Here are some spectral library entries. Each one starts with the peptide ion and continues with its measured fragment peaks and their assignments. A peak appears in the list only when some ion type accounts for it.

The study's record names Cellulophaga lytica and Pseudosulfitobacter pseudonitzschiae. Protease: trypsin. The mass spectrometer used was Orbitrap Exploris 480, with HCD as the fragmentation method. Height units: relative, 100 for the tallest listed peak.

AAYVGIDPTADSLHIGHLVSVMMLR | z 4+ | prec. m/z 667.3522
110.072 4 immonium H
115.087 9 a2
129.102 3 int VG-CO
136.076 100 immonium Y
143.082 7 b2
143.118 26 int GI-CO
157.098 2 int VG
171.113 19 int GI
173.129 7 int SL-CO
175.120 5 y1
185.093 5 int DP-CO
199.108 4 int PT
201.124 3 int SL
207.113 5 int AY-CO
213.088 2 int DP
229.118 3 int ID
235.109 4 int AY
235.144 29 int YV-CO
251.150 3 int LH
263.139 10 int YV
286.140 11 int GID
296.125 3 int DPT-H2O
306.145 42 b3
314.135 4 int DPT
320.161 6 int YVG
434.242 2 a5
462.237 2 b5
550.291 6 y4
571.805 5 y10++
628.352 5 y11++
649.354 4 y5
659.687 34 y18+++
696.884 7 y12++
698.027 11 y19+++
736.386 23 y6
796.938 9 y14++
835.450 20 y7
854.456 14 y15++
854.959 16 y15++ 13C
889.976 18 y16++
890.476 24 y16++ 13C
931.995 4 y17-NH3++
940.500 20 y17++
948.541 8 y8
980.023 4 y18-H2O++
980.511 4 y18-NH3++
989.025 50 y18++
1038.034 3 y19-NH3++
1046.545 16 y19++
1047.040 27 y19++ 13C
1085.594 4 y9
1131.598 4 y21++
1132.096 8 y21++ 13C
1142.617 21 y10
1255.693 6 y11
1392.781 4 y12
Assignment confidence: high